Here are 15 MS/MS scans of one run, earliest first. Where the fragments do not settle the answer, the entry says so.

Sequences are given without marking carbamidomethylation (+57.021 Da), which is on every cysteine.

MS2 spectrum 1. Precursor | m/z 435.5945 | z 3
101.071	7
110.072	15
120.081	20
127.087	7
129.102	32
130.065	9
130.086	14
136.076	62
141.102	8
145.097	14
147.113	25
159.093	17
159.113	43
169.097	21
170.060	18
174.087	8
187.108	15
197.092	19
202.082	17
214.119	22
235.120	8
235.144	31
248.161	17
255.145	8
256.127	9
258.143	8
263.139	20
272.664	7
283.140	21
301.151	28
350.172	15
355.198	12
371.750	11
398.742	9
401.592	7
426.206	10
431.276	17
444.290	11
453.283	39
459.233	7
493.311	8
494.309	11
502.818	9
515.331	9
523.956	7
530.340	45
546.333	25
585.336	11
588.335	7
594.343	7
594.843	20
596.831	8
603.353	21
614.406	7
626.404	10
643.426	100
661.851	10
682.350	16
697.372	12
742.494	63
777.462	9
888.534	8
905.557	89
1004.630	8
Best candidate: VNSVYVLVRQK (99%)
Order taken from the database: R9-Q10
Marked peaks:
m/z 101.071: imm. Q
m/z 129.102: y1-H2O
m/z 130.086: y1-NH3
m/z 136.076: imm. Y
m/z 147.113: y1
m/z 159.113: int. SV-CO
m/z 169.097: int. SV-H2O
m/z 174.087: int. NS-CO
m/z 187.108: int. SV
m/z 197.092: b2-NH3
m/z 202.082: int. NS
m/z 214.119: b2
m/z 235.144: int. VY-CO
m/z 258.143: y2-NH3
m/z 263.139: int. VY
m/z 283.140: b3-H2O
m/z 301.151: b3
m/z 350.172: int. SVY
m/z 371.750: y6^2
m/z 431.276: y3
m/z 453.283: y7^2
m/z 494.309: y8-NH3^2
m/z 502.818: y8^2
m/z 530.340: y4
m/z 546.333: y9^2
m/z 594.343: y10-H2O^2
m/z 594.843: y10-NH3^2
m/z 603.353: y10^2
m/z 626.404: y5-NH3
m/z 643.426: y5
m/z 742.494: y6
m/z 888.534: y7-NH3
m/z 905.557: y7
m/z 1004.630: y8

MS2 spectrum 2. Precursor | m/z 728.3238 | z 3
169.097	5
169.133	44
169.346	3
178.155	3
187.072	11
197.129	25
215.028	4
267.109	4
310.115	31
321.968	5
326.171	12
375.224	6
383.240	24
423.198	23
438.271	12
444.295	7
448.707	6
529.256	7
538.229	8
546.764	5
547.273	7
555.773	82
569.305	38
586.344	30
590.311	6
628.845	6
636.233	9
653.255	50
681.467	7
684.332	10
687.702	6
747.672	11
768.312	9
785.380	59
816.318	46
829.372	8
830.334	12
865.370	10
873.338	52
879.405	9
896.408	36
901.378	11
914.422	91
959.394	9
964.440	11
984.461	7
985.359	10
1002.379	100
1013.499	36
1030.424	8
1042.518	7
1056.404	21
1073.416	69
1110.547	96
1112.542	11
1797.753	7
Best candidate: (carb)-EHLDDYGEAPVETDGEHVK (99%)
Order taken from the database: E1-H2, G15-E16, H17-K19
Marked peaks:
m/z 169.097: int. AP
m/z 169.133: int. PV-CO
m/z 187.072: int. GE
m/z 197.129: int. PV
m/z 267.109: int. EH
m/z 310.115: b2
m/z 326.171: int. PVE
m/z 383.240: y3
m/z 423.198: b3
m/z 448.707: y8-H2O^2
m/z 538.229: b4
m/z 546.764: y10-H2O^2
m/z 555.773: y10^2
m/z 569.305: y5
m/z 653.255: b5
m/z 684.332: y6
m/z 785.380: y7
m/z 816.318: b6
m/z 873.338: b7
m/z 896.408: y8-H2O
m/z 914.422: y8
m/z 1002.379: b8
m/z 1013.499: y9
m/z 1073.416: b9
m/z 1110.547: y10

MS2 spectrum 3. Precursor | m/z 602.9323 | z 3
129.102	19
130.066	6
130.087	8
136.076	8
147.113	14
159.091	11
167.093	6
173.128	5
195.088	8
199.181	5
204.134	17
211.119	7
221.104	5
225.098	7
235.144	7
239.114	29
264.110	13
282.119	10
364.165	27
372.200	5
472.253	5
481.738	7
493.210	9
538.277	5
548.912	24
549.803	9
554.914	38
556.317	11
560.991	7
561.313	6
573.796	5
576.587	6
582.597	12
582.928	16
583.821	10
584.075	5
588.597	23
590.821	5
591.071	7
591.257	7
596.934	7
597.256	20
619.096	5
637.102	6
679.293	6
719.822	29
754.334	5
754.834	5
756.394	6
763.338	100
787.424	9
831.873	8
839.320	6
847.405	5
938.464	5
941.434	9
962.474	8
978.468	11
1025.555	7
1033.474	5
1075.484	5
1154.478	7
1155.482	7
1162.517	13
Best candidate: (carb)-THSGARPFACWECGK (99%)
Order taken from the database: G4-R6, P7-A9
Marked peaks:
m/z 129.102: y1-H2O
m/z 130.087: y1-NH3
m/z 147.113: y1
m/z 159.091: imm. W
m/z 204.134: y2
m/z 225.098: int. HS
m/z 264.110: b2-H2O
m/z 282.119: b2
m/z 364.165: y3
m/z 372.200: int. SGAR
m/z 493.210: y4
m/z 554.914: y14^3
m/z 596.934: precursor-H2O^3
m/z 597.256: precursor-NH3^3
m/z 679.293: y5
m/z 719.822: y12^2
m/z 754.334: y13-H2O^2
m/z 754.834: y13-H2O^2+i
m/z 763.338: y13^2
m/z 831.873: y14^2
m/z 839.320: y6
m/z 1154.478: y9
m/z 1155.482: y9+i

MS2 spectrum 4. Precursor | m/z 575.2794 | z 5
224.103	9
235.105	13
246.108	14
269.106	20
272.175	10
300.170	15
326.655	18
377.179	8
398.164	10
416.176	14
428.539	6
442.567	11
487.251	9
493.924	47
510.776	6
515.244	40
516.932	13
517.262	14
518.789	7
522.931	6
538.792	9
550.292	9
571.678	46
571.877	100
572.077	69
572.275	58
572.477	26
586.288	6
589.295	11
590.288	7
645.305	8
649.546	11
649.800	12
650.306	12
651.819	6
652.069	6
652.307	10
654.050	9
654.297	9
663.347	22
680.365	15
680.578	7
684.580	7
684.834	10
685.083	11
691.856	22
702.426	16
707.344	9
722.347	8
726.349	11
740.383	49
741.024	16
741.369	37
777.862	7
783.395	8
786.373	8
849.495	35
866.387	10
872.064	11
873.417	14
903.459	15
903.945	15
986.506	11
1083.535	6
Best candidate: HMFVHTGEKPHQCSICWRSFSLK (90%)
Order taken from the database: H1-M2, G7-H11, C13-I15, C16-K23
Marked peaks:
m/z 269.106: b2
m/z 326.655: b5^2
m/z 377.179: b6^2
m/z 398.164: b3-H2O
m/z 416.176: b3
m/z 487.251: a4
m/z 515.244: b4
m/z 571.678: precursor-H2O^5
m/z 571.877: precursor-NH3^5
m/z 572.077: precursor-NH3^5+i
m/z 572.275: precursor-NH3^5+2i
m/z 572.477: precursor-NH3^5+3i
m/z 652.307: b5
m/z 707.344: y17^3
m/z 722.347: y11^2
m/z 741.024: y18^3
m/z 777.862: y12-NH3^2
m/z 786.373: y12^2
m/z 1083.535: y8

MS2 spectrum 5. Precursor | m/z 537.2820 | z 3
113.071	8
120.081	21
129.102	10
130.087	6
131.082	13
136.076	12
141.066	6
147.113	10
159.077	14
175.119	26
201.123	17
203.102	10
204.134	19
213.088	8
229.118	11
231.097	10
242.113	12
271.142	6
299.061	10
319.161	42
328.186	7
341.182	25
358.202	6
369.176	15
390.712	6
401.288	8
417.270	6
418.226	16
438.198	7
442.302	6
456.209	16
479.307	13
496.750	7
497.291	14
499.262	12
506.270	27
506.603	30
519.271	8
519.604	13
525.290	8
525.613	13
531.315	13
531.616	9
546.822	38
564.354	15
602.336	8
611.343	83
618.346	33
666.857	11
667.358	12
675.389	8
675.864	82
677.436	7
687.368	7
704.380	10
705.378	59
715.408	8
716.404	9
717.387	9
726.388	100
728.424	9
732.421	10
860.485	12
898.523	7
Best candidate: GTTEEVCRIYLLR (99%)
Order taken from the database: G1-T2
Marked peaks:
m/z 131.082: a2
m/z 136.076: imm. Y
m/z 141.066: b2-H2O
m/z 159.077: b2
m/z 175.119: y1
m/z 201.123: int. EV-CO
m/z 203.102: int. TT
m/z 213.088: int. TE-H2O
m/z 229.118: int. EV
m/z 231.097: int. TE
m/z 242.113: b3-H2O
m/z 401.288: y3
m/z 417.270: y6^2
m/z 497.291: y7^2
m/z 546.822: y8^2
m/z 564.354: y4
m/z 602.336: y9-H2O^2
m/z 611.343: y9^2
m/z 666.857: y10-H2O^2
m/z 667.358: y10-NH3^2
m/z 675.864: y10^2
m/z 677.436: y5
m/z 717.387: y11-H2O^2
m/z 726.388: y11^2

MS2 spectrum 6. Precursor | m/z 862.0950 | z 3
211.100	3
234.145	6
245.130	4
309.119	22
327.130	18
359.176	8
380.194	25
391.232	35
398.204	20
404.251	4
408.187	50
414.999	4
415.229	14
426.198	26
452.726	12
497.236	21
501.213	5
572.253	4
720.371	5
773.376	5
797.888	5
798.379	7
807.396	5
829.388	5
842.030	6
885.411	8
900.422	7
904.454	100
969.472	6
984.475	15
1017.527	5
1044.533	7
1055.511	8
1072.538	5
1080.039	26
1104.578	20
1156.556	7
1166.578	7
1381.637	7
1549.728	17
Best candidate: (pyro)-QGASVASGSGTVHTSAVSLPSMNAAVSK (90%)
Order taken from the database: Q1-S4, S7-A16, M22-N23, A25-V26, S27-K28
Marked peaks:
m/z 234.145: y2
m/z 309.119: b4-H2O
m/z 327.130: b4
m/z 398.204: a5
m/z 404.251: y4
m/z 408.187: b5-H2O
m/z 426.198: b5
m/z 452.726: y9^2
m/z 497.236: b6
m/z 501.213: int. PSMNA
m/z 572.253: int. PSMNAA
m/z 720.371: y7
m/z 807.396: y8
m/z 904.454: y9
m/z 1017.527: y10
m/z 1044.533: y22^2
m/z 1055.511: b23^2
m/z 1080.039: y23^2
m/z 1104.578: y11
m/z 1381.637: b16
m/z 1549.728: b18-H2O

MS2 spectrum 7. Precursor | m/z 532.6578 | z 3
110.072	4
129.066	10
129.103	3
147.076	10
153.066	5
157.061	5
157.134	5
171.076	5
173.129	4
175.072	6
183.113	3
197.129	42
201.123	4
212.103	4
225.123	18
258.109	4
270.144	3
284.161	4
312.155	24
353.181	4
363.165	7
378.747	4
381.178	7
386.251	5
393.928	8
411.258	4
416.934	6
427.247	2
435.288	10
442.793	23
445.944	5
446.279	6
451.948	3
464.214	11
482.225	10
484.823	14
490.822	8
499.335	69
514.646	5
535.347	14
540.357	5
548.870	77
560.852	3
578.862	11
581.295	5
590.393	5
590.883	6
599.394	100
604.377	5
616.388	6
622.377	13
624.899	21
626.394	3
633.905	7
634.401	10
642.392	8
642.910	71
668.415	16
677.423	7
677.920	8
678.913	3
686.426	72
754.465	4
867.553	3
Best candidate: (pyro)-QLSSTVLLQRLRAK (99%)
Order taken from the database: Q1-L2, Q9-K14
Marked peaks:
m/z 129.103: y1-H2O
m/z 147.076: int. SS-CO
m/z 157.061: int. SS-H2O
m/z 175.072: int. SS
m/z 197.129: a2
m/z 201.123: y2-NH3
m/z 225.123: b2
m/z 284.161: a3
m/z 312.155: b3
m/z 381.178: b4-H2O
m/z 386.251: y6^2
m/z 442.793: y7^2
m/z 482.225: b5-H2O
m/z 490.822: y8-NH3^2
m/z 499.335: y8^2
m/z 540.357: y9-NH3^2
m/z 548.870: y9^2
m/z 581.295: b6-H2O
m/z 590.393: y10-H2O^2
m/z 590.883: y10-NH3^2
m/z 599.394: y10^2
m/z 633.905: y11-H2O^2
m/z 634.401: y11-NH3^2
m/z 642.910: y11^2
m/z 677.423: y12-H2O^2
m/z 677.920: y12-H2O^2+i
m/z 686.426: y12^2
m/z 754.465: y6-NH3
m/z 867.553: y7-NH3

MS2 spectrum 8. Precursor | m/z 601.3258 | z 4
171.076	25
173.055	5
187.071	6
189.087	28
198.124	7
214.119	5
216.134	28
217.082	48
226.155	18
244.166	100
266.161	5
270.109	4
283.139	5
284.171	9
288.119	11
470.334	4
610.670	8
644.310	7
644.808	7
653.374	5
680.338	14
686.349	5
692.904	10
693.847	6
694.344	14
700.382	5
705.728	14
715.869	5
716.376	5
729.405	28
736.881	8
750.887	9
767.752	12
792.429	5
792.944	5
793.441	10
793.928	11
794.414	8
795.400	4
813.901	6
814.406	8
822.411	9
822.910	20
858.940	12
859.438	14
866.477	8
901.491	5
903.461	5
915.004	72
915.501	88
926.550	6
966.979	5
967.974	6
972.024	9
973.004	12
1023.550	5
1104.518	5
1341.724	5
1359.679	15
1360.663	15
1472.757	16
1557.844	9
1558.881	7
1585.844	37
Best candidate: TDAASKPFAEVRILSCGELIPK (99%)
Order taken from the database: A4-K6, A9-E10, V11-L14, C16-E18, P21-K22
Marked peaks:
m/z 187.071: int. DA
m/z 189.087: a2
m/z 198.124: int. SK-H2O
m/z 216.134: int. SK
m/z 217.082: b2
m/z 226.155: y2-H2O
m/z 244.166: y2
m/z 270.109: b3-H2O
m/z 288.119: b3
m/z 470.334: y4
m/z 692.904: y12^2
m/z 700.382: int. PFAEVR
m/z 705.728: y19^3
m/z 729.405: y20^3
m/z 767.752: y21^3
m/z 792.944: y14^2
m/z 793.928: b15^2
m/z 866.477: y15^2
m/z 903.461: y8
m/z 915.004: y16^2
m/z 915.501: y16^2+i
m/z 966.979: b18^2

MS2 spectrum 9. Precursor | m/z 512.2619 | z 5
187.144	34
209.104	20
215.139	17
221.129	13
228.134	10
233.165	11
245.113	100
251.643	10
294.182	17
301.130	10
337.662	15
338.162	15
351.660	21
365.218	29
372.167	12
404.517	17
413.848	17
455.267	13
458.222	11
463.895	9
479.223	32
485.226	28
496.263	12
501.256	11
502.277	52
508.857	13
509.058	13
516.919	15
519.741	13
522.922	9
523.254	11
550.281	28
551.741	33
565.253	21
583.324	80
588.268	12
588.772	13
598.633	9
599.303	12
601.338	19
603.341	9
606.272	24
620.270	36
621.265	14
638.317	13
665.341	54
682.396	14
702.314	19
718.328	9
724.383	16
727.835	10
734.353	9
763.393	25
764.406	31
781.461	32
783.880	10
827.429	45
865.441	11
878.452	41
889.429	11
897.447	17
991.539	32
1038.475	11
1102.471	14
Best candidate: (carb)-M(ox)RFAHIDGDHLTLLNVYHAFK (99%)
Order taken from the database: M1-A4, I6-D9, F20-K21
Marked peaks:
m/z 187.144: int. LT-CO
m/z 209.104: int. AH
m/z 215.139: int. LT
m/z 228.134: int. LN
m/z 251.643: y4^2
m/z 294.182: y2
m/z 301.130: int. YH
m/z 351.660: b5^2
m/z 365.218: y3
m/z 372.167: int. YHA
m/z 413.848: b10^3
m/z 485.226: b12^3
m/z 501.256: b4-CH4SO
m/z 502.277: y4
m/z 508.857: precursor-NH3^5
m/z 509.058: precursor-NH3^5+i
m/z 522.922: b13^3
m/z 523.254: b13^3+i
m/z 551.741: b9^2
m/z 565.253: b4
m/z 598.633: b15^3
m/z 603.341: y10^2
m/z 620.270: b10^2
m/z 638.317: b5-CH4SO
m/z 665.341: y5
m/z 702.314: b5
m/z 718.328: b12-H2O^2
m/z 764.406: y6
m/z 783.880: b13^2
m/z 878.452: y7
m/z 897.447: b15^2
m/z 991.539: y8
m/z 1038.475: b9-CH4SO
m/z 1102.471: b9

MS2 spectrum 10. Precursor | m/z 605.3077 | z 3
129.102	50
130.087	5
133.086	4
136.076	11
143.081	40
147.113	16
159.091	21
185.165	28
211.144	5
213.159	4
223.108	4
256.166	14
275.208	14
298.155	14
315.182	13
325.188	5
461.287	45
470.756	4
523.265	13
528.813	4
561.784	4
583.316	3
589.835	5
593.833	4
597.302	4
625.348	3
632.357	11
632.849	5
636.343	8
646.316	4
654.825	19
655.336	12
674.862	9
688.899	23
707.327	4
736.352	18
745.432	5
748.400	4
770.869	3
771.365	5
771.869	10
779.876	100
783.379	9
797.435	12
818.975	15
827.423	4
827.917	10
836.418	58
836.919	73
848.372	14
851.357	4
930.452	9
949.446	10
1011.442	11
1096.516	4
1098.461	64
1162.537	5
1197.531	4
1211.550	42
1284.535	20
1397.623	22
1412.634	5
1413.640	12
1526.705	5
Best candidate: (carb)-VISYWRNEFDWKK (99%)
Order taken from the database: R6-D10
Marked peaks:
m/z 129.102: y1-H2O
m/z 130.087: y1-NH3
m/z 136.076: imm. Y
m/z 143.081: b1
m/z 147.113: y1
m/z 159.091: imm. W
m/z 256.166: b2
m/z 275.208: y2
m/z 315.182: int. WK
m/z 325.188: b3-H2O
m/z 461.287: y3
m/z 561.784: y8^2
m/z 646.316: y9-NH3^2
m/z 654.825: y9^2
m/z 736.352: y10^2
m/z 770.869: y11-H2O^2
m/z 771.365: y11-NH3^2
m/z 779.876: y11^2
m/z 836.418: y12^2
m/z 836.919: y12^2+i
m/z 949.446: y7-NH3

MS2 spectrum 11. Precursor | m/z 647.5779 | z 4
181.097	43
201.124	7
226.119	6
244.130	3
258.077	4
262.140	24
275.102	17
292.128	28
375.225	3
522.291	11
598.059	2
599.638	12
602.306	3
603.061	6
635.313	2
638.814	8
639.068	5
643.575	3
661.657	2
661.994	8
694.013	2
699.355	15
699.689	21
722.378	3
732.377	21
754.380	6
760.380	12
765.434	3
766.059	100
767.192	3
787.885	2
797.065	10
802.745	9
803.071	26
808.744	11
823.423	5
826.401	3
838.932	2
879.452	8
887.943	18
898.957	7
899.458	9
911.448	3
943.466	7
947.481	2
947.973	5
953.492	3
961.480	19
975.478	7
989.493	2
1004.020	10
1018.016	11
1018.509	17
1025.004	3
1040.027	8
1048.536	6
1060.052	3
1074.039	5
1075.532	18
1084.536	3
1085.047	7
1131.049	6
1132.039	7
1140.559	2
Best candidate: YQTVIADICRRMGIGMAEFLDK (99%)
Order taken from the database: A6-D7, I8-M12, G13-M16, A17-E18, D21-K22
Marked peaks:
m/z 201.124: int. TV
m/z 244.130: y2-H2O
m/z 262.140: y2
m/z 275.102: b2-NH3
m/z 292.128: b2
m/z 375.225: y3
m/z 522.291: y4
m/z 599.638: y15^3
m/z 661.657: y17^3
m/z 699.355: y18^3
m/z 699.689: y18^3+i
m/z 722.378: y6
m/z 732.377: y19^3
m/z 754.380: b12^2
m/z 766.059: y20^3
m/z 808.744: y21^3
m/z 898.957: y15^2
m/z 899.458: y15^2+i
m/z 1048.536: y18^2

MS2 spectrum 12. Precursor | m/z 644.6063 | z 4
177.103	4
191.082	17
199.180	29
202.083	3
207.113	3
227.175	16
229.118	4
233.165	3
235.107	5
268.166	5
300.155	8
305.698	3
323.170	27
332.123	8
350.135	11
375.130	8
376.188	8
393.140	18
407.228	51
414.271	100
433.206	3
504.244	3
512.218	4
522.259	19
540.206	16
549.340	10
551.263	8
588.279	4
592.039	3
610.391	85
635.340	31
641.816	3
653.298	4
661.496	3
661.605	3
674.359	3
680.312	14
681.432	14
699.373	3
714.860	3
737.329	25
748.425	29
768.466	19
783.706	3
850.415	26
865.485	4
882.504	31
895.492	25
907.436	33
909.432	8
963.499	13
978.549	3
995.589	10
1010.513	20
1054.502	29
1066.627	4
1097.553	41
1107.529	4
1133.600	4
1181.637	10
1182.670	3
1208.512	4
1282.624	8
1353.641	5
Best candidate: IIPPQPMEGLGFLDALNSAPVPGIK isolated at M+1 (90%)
Order taken from the database: P3-Q5, P6-G9, L10-G11, F12-D14, P20-V21, P22-K25
Marked peaks:
m/z 199.180: a2
m/z 227.175: b2
m/z 268.166: int. APV
m/z 300.155: int. EGL
m/z 305.698: y6^2
m/z 323.170: int. PPQ
m/z 376.188: int. FLD
m/z 414.271: y4
m/z 433.206: int. GFLD
m/z 549.340: b5
m/z 551.263: int. PPQPM
m/z 610.391: y6
m/z 680.312: int. PPQPME
m/z 681.432: y7
m/z 768.466: y8
m/z 865.485: y9-NH3
m/z 882.504: y9
m/z 963.499: b9
m/z 995.589: y10
m/z 1066.627: y11
m/z 1133.600: b11

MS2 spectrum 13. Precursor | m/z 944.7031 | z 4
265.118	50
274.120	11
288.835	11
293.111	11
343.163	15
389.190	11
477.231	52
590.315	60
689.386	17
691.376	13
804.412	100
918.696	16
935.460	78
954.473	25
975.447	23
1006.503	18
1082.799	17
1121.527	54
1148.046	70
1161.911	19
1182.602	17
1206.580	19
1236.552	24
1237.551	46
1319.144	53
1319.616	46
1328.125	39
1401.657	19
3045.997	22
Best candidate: EYLDN(deam)VQLGHILEREGGWDSVQDWMDVLSGGEK (40%) or EYLDNVQ(deam)LGHILEREGGWDSVQDWMDVLSGGEK (30%) or EYLDNVQLGHILEREGGWDSVQDWMDVLSGGEK isolated at M+1 (15%)
Marked peaks for the first candidate:
m/z 265.118: a2
m/z 293.111: b2
m/z 343.163: int. N(deam)VQ
m/z 477.231: y5
m/z 590.315: y6
m/z 689.386: y7
m/z 804.412: y8
m/z 935.460: y9
m/z 954.473: b17-NH3^2
m/z 1121.527: y10
m/z 1148.046: b20-H2O^2
m/z 1206.580: b21^2
m/z 1236.552: y11
m/z 1319.616: b23-NH3^2
m/z 1328.125: b23^2

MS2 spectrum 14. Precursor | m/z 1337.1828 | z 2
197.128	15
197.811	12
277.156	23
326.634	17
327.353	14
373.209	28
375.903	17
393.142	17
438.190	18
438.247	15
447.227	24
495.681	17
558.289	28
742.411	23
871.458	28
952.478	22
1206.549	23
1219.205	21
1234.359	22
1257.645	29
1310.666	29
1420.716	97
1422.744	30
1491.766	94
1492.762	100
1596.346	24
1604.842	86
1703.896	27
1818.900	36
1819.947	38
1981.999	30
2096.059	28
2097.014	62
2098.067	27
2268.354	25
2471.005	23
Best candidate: YLTSLNYDVLAYCIIEALANPEK (99%)
Order taken from the database: Y1-L2, T3-L5, Y7-D8, C13-I15, A17-L18, A19-N20, P21-K23
Marked peaks:
m/z 277.156: b2
m/z 373.209: y3
m/z 393.142: int. NYD
m/z 447.227: b4-H2O
m/z 558.289: y5
m/z 742.411: y7
m/z 871.458: y8
m/z 1257.645: y11
m/z 1420.716: y12
m/z 1491.766: y13
m/z 1492.762: y13+i
m/z 1604.842: y14
m/z 1703.896: y15
m/z 1981.999: y17
m/z 2096.059: y18
m/z 2098.067: b18-H2O

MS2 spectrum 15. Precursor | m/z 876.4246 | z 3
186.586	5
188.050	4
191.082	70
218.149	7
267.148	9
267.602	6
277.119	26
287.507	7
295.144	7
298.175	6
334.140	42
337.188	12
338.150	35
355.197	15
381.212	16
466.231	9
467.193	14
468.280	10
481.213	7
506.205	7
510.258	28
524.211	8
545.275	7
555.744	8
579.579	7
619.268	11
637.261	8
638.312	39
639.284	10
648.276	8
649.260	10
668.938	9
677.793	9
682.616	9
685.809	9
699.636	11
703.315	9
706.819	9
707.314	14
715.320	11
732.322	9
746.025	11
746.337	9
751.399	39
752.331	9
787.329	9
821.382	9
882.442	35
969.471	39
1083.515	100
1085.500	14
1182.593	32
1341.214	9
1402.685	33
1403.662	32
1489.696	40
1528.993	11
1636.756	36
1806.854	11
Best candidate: (carb)-FFEGPVTGIFSGYVNSMLQEYAK (99%)
Order taken from the database: P5-T7, G8-I9, G12-Y13, A22-K23
Marked peaks:
m/z 191.082: b1
m/z 218.149: y2
m/z 277.119: int. FE
m/z 298.175: int. PVT
m/z 334.140: int. FEG
m/z 338.150: b2
m/z 355.197: int. GPVT
m/z 381.212: y3
m/z 467.193: b3
m/z 468.280: int. PVTGI
m/z 506.205: b4-H2O
m/z 510.258: y4
m/z 524.211: b4
m/z 638.312: y5
m/z 751.399: y6
m/z 821.382: b7
m/z 882.442: y7
m/z 969.471: y8
m/z 1083.515: y9
m/z 1182.593: y10
m/z 1402.685: y12
m/z 1489.696: y13
m/z 1636.756: y14
m/z 1806.854: y16

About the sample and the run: The origin of the sample is Homo sapiens. The sample: strain: U2OS; treatment: hydroxyurea; time: 2 h; extract: His10-SUMO-2 conjugate purification (denaturing). Cleaved with trypsin. Method used for fragmentation: HCD.